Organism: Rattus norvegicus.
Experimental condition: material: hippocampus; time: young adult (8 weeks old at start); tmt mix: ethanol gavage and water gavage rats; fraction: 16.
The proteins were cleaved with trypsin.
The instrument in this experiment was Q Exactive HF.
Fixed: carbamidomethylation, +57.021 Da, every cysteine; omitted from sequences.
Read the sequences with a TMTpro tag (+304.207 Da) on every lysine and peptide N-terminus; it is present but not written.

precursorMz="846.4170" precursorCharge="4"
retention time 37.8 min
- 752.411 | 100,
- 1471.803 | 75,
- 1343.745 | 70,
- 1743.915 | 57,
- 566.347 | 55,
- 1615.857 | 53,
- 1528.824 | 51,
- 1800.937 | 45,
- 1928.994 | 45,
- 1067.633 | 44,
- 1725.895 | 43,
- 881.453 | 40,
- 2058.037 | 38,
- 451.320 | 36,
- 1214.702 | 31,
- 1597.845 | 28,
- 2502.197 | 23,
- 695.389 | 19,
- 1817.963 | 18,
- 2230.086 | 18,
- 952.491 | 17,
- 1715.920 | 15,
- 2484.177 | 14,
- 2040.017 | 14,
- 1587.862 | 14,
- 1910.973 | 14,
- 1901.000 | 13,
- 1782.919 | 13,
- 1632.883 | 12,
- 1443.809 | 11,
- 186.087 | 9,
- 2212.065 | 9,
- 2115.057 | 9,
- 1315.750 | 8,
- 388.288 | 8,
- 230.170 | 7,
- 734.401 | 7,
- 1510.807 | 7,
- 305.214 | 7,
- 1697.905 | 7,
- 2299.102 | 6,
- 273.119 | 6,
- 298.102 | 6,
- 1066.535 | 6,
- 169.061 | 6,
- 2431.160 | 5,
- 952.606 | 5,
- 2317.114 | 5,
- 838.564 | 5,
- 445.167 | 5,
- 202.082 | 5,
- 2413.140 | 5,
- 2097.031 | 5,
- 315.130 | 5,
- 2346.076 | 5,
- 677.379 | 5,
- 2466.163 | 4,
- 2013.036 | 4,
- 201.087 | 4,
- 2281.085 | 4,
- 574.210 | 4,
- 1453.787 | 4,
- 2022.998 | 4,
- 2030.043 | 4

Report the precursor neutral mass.
3381.639 Da [(m/z − 1.00728) × 4].

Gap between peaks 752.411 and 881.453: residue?
Between the peaks lies a gap of 129.042, matching glutamate (E), for which the residue mass is 129.043.

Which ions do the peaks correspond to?
  451.320 y1
  566.347 y2
  695.389 y3
  752.411 y4
  881.453 y5
  952.491 y6
  1066.535 y7
  838.564 b2
  952.606 b3
  1067.633 b4
  1214.702 b5
  1343.745 b6
  1471.803 b7
  1528.824 b8
  1615.857 b9
  1743.915 b10
  1800.937 b11
  1928.994 b12
  2058.037 b13
  2115.057 b14
  2230.086 b15
  2317.114 b16
  2431.160 b17
  2502.197 b18
  677.379 y3-H2O
  734.401 y4-H2O
  1453.787 b7-H2O
  1510.807 b8-H2O
  1597.845 b9-H2O
  1725.895 b10-H2O
  1782.919 b11-H2O
  1910.973 b12-H2O
  2040.017 b13-H2O
  2097.031 b14-H2O
  2212.065 b15-H2O
  2299.102 b16-H2O
  2413.140 b17-H2O
  2484.177 b18-H2O
  1315.750 a6
  1443.809 a7
  1587.862 a9
  1715.920 a10
  1901.000 a12
  2030.043 a13
  186.087 int(QG)
  201.087 int(AE)
  202.082 int(SN)
  273.119 int(QGS)
  315.130 int(EQG)
  305.214 whole tag

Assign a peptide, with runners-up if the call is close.
TKNDFEQGSQGQEGDSNAEGEDK (99%)

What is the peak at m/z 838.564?
Peak m/z 838.564 -> b2: the first 2 residues (TK), charge 1+.